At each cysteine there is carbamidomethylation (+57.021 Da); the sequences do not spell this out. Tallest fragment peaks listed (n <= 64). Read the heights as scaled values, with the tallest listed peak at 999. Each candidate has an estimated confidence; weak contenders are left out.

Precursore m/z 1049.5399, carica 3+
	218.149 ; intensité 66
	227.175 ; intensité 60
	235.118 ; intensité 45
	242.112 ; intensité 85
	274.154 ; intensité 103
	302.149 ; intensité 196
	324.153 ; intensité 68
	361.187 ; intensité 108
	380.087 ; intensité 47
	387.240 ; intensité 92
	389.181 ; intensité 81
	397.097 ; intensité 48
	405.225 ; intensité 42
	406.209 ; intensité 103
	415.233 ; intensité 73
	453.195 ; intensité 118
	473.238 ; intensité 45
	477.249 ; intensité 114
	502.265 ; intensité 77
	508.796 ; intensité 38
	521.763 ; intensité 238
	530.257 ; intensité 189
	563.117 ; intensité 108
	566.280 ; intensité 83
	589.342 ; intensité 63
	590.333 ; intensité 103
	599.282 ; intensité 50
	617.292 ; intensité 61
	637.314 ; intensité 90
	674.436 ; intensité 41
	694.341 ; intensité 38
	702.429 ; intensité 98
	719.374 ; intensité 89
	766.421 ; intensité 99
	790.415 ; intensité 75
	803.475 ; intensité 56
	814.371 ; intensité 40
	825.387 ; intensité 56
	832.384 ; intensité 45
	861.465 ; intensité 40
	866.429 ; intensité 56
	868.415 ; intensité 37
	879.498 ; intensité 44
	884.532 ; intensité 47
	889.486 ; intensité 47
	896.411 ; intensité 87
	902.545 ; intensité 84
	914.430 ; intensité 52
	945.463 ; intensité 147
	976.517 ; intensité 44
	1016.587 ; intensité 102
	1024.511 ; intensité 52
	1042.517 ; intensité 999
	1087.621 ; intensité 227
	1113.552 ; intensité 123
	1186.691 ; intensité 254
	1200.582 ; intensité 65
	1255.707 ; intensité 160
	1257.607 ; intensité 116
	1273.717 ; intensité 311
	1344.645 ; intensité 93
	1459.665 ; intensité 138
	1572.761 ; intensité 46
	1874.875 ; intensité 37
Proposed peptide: LLAPHGITVNAVSPGFIDSGSAPPEELAGMAK, probability 99%
Chemical formula: C140H224N36O44S
Theoretical neutral mass: 3145.6118 Da
Precursor mass error: -4.4 ppm
Explained intensity: 78%
Bonds covered: 22 of 31
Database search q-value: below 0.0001
Neutral mass: 3145.598 Da
Order not shown by the fragments: A3-G6, P14-F16, P24-E25, G29-M30, A31-K32
Peak identities: 1042.517 -> y10; 1273.717 -> b13; 1186.691 -> b12; 521.763 -> y10 2+; 1087.621 -> b11; 302.149 -> int(PGF); 530.257 -> int(PGFID); 1255.707 -> b13-H2O; 945.463 -> y9; 1459.665 -> y15; 1113.552 -> y11; 453.195 -> int(PPEE); 1257.607 -> y13; 477.249 -> y5; 590.333 -> y6; 406.209 -> y4; 1016.587 -> b10; 702.429 -> b7; 1344.645 -> y14; 637.314 -> int(PPEELA); 719.374 -> y7; 242.112 -> int(SPG); 902.545 -> b9; 566.280 -> int(PPEEL); 389.181 -> y4-NH3; 415.233 -> int(PGFI); 324.153 -> int(PPE); 218.149 -> y2; 1200.582 -> y12; 589.342 -> b6; 617.292 -> int(PGFIDS); 227.175 -> b2; 803.475 -> b8; 1024.511 -> y10-H2O; 884.532 -> b9-H2O; 1572.761 -> y16; 473.238 -> y9 2+; 235.118 -> int(PH); 405.225 -> int(PHGI); 674.436 -> a7; 508.796 -> b10 2+

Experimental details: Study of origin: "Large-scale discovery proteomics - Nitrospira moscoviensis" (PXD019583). Derived from Nitrospira moscoviensis. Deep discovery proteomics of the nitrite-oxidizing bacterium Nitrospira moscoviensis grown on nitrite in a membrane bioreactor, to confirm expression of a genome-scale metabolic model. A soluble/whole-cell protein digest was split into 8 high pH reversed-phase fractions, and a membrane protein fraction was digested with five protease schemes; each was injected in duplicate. Sample details: run type: fraction series; strain: M-1; genome: NZ_CP011801.1; material: cells; medium: NOB mineral salts medium with nitrite; setting: membrane bioreactor, steady state; extract: soluble protein fraction, high pH reversed-phase fractionated; fraction: high pH fraction 8. Digestion was done with trypsin. The measurements were made on Q Exactive.